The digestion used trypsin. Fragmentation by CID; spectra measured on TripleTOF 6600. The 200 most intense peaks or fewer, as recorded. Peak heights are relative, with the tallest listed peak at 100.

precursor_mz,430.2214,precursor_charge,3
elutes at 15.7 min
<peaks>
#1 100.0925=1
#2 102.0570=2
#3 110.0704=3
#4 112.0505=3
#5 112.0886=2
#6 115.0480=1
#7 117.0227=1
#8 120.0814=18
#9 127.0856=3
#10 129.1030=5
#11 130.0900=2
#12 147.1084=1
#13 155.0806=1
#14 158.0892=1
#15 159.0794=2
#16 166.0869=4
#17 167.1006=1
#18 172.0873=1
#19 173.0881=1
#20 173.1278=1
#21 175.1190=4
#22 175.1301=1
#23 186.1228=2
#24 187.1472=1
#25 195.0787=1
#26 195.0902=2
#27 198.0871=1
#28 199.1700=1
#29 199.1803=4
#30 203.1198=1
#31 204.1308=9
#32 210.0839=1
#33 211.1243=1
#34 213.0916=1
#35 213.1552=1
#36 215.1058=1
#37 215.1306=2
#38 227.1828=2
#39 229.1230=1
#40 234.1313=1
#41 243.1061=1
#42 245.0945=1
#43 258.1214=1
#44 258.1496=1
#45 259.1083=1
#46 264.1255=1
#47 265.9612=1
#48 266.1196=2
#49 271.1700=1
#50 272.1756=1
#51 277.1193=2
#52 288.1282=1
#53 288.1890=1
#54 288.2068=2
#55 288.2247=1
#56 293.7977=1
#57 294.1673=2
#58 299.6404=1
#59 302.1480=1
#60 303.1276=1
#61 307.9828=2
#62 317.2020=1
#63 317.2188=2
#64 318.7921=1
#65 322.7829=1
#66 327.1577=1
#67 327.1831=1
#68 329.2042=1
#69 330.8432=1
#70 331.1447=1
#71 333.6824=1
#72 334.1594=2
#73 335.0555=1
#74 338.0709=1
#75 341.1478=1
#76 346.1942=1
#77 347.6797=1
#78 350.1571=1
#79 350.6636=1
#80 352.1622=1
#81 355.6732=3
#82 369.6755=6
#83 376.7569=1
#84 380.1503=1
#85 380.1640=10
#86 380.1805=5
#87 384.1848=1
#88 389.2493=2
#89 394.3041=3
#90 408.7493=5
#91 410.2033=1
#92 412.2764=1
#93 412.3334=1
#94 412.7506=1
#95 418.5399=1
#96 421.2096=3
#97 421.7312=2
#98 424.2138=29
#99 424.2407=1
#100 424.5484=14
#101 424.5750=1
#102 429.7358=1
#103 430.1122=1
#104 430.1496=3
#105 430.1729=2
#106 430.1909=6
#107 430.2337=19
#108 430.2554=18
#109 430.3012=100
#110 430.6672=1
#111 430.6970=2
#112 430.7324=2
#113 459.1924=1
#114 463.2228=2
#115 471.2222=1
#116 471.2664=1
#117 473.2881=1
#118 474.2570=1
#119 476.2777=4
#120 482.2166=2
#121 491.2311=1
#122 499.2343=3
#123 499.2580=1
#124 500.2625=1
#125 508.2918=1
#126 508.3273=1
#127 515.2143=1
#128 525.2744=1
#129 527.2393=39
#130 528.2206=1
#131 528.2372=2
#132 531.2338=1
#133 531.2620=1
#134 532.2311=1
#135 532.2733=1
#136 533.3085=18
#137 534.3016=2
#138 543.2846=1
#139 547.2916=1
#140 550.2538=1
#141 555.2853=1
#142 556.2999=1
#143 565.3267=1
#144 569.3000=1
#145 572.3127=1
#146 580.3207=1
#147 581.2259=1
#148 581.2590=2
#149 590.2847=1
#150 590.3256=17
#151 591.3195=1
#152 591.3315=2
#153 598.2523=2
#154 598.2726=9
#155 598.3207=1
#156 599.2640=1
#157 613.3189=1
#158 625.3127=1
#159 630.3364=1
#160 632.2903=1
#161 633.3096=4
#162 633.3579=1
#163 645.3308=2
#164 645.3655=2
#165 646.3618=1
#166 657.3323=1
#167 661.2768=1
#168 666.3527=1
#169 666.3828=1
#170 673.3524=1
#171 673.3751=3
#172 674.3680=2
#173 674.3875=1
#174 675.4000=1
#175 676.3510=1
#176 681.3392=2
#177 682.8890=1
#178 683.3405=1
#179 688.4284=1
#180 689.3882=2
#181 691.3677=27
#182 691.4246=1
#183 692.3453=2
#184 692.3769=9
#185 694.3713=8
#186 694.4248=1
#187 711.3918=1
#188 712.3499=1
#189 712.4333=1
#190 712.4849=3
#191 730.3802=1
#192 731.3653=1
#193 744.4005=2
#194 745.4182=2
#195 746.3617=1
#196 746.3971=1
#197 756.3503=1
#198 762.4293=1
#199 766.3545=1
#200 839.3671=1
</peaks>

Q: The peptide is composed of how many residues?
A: The peptide is 13 residues long.

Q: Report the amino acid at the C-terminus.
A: It is arginine (R).

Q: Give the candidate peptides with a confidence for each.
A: HGANFATGGSTIR
Conf.: high
Close rivals: none close

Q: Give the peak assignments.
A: 110.0704 immonium H; 112.0886 immonium R-NH3; 120.0814 immonium F; 175.1190 y1; 186.1228 y3-H2O++; 195.0902 b2; 258.1496 y5-H2O++; 264.1255 b5++; 266.1196 b3; 288.2068 y2; 299.6404 b6++; 303.1276 int(TGGS); 346.1942 y7++; 369.6755 b8-H2O++; 380.1640 b4; 389.2493 y3; 424.2138 prec-H2O+++; 424.5484 prec-H2O+++ isotope; 476.2777 y4; 527.2393 b5; 533.3085 y5; 572.3127 y6-H2O; 590.3256 y6; 591.3315 y6 isotope; 598.2726 b6; 673.3751 y7-H2O; 691.3677 y7; 692.3769 y7 isotope; 744.4005 y8-H2O; 756.3503 b8